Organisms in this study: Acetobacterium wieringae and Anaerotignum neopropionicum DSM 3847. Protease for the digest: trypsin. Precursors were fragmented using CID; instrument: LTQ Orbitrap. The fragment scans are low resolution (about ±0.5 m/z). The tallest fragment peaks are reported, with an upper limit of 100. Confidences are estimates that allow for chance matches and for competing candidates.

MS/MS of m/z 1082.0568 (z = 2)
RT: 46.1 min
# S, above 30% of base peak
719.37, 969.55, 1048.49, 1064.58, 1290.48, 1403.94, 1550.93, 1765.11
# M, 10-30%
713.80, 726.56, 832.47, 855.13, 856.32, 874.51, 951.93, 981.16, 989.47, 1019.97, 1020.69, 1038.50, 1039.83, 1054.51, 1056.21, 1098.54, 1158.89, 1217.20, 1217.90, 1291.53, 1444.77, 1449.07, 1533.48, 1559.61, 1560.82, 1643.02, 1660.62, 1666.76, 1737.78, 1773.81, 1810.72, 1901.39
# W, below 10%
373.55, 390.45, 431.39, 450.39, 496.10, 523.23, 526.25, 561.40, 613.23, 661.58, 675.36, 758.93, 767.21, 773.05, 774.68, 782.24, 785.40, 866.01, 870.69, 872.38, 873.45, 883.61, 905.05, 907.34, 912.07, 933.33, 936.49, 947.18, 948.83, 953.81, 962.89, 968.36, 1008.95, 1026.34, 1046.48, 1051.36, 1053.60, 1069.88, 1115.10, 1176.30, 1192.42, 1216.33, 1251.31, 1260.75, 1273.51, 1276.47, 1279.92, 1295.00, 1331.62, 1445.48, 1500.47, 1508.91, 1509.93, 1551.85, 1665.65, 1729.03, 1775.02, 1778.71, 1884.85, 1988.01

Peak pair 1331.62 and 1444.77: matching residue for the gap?
Between the peaks lies a gap of 113.15, matching leucine or isoleucine (L/I), for which the residue mass is 113.08.

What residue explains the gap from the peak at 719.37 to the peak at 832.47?
The interval measures 113.10 and matches leucine or isoleucine (L/I), residue mass 113.08.

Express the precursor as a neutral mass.
The expression (m/z − 1.00728) × 2 evaluates to 2162.099 Da.

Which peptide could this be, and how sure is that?
EGLVVDFINQTDLDTIQDK
Confidence: 0.90

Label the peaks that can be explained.
- y11, 1290.48
- b9-18, 969.55
- y6, 719.37
- y12, 1403.94
- y9, 1048.49
- y15, 1765.11
- y13, 1550.93
- b13, 1444.77
- y11+i, 1291.53
- b10-17, 1098.54
- b14, 1559.61
- y7, 832.47
- b16, 1773.81
- b15, 1660.62
- y13+i, 1551.85
- b12, 1331.62
- b6, 613.23
- y3, 390.45
- y14, 1665.65
- y11-17, 1273.51
- b17-17, 1884.85

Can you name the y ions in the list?
y3, y6, y7, y9, y11, y12, y13, y14 and y15.

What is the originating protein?
Type I restriction enzyme endonuclease subunit (FXB42_06660, A0A5D0WQR7, Acetobacterium wieringae), residues 922 to 940.

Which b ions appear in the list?
b6, b12, b13, b14, b15 and b16.